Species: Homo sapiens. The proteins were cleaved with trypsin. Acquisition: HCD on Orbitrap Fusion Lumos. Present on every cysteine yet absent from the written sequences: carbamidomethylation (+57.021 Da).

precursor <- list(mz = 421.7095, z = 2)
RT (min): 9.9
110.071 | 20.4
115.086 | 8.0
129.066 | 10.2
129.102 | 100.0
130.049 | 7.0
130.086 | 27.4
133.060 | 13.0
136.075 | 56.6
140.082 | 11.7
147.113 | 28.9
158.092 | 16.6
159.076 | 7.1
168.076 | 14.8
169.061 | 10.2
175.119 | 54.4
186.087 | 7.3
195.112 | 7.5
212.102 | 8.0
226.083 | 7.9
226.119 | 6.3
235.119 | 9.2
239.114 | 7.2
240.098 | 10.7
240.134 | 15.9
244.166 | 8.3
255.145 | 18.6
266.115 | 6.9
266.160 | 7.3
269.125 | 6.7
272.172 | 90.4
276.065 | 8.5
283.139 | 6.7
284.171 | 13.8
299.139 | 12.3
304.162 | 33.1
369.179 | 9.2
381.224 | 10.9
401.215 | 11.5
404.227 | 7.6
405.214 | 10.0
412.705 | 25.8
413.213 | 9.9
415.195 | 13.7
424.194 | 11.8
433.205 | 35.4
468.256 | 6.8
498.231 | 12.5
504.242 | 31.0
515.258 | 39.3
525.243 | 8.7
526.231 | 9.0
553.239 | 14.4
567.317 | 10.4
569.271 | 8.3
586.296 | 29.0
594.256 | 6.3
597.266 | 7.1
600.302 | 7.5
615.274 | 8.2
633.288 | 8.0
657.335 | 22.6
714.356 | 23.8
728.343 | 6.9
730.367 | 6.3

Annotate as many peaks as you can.
175.12 = y1, 272.17 = y2, 401.22 = y3, 515.26 = y4, 586.30 = y5, 657.34 = y6, 714.36 = y7, 186.09 = b2, 255.15 = y2-17, 498.23 = y4-17, 569.27 = y5-17, 168.08 = b2-18, 169.06 = b2-17, 239.11 = b3-18, 240.10 = b3-17, 424.19 = b5-18, 553.24 = b6-18, 158.09 = a2, 412.71 = prec-18^2+

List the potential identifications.
QGAANEPR - secure, 99%

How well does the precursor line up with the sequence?
The calculated m/z comes out at 421.7094, for an error of +0.3 ppm.

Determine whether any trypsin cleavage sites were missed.
None.